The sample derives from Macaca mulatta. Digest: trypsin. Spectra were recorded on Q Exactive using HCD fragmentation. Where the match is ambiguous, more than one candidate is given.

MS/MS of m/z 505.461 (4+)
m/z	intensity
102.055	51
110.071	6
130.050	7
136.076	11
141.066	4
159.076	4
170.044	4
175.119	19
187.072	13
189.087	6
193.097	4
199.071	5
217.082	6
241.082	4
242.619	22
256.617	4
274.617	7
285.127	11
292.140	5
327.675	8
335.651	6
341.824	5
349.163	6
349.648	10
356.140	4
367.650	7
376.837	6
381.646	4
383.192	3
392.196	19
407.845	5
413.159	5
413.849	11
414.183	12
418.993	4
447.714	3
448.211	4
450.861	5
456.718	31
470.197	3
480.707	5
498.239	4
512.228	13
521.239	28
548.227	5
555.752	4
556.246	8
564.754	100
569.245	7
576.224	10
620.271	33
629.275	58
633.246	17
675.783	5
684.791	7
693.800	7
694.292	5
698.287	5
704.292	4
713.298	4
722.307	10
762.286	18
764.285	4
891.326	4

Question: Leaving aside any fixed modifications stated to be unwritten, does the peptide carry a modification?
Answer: Yes, list oxidation on M1.

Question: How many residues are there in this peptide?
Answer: 17 amino acid residues.

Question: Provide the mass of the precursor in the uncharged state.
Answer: 2017.815 Da. Working: subtract the proton mass 1.00728 from the m/z, then multiply by 4.

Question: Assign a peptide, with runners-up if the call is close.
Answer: M[+15.9949]AHGYGEESEEERGHER
Est. probability: 99%
Runners-up: none

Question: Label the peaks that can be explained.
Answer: 175.12 (y(1) +R) | 498.24 (y(4) +GHE) | 327.68 (y(5)^2 +R) | 392.20 (y(6)^2 +E) | 456.72 (y(7)^2 +E) | 521.24 (y(8)^2 +E) | 564.75 (y(9)^2 +S) | 376.84 (y(9)^3) | 629.28 (y(10)^2 +E) | 693.80 (y(11)^2 +E) | 722.31 (y(12)^2 +G) | 356.14 (b(3) +M[+15.9949]AH) | 413.16 (b(4) +G) | 576.22 (b(5) +Y) | 633.25 (b(6) +G) | 762.29 (b(7) +E) | 381.65 (b(7)^2) | 891.33 (b(8) +E) | 383.19 (y(6)-H2O^2) | 447.71 (y(7)-H2O^2) | 512.23 (y(8)-H2O^2) | 555.75 (y(9)-H2O^2) | 556.25 (y(9)-NH3^2) | 620.27 (y(10)-H2O^2) | 684.79 (y(11)-H2O^2) | 713.30 (y(12)-H2O^2) | 292.14 (b(3)-CH4SO) | 349.16 (b(4)-CH4SO) | 569.25 (b(6)-CH4SO) | 698.29 (b(7)-CH4SO) | 548.23 (a(5)) | 159.08 (internal GE-CO) | 187.07 (internal GE) | 189.09 (internal ES-CO) | 199.07 (internal ES-H2O) | 217.08 (internal ES) | 102.06 (imm E) | 110.07 (imm H) | 136.08 (imm Y)

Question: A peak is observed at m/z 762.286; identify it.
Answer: m/z 762.286 is identified as b(7), representing the first 7 residues (MAHGYGE), charge 1+.

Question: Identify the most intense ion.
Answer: The annotation at m/z 564.754 is y(9)^2, which stands for the last 9 residues (SEEERGHER), charge 2+.

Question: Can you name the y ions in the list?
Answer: y1, y4, y5, y6, y7, y8, y9, y10, y11 and y12.

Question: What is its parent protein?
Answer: Secretogranin-1 (CHGB, A0A5F8A667), residues 450 to 466 (not unique: other genes encoding it, 1).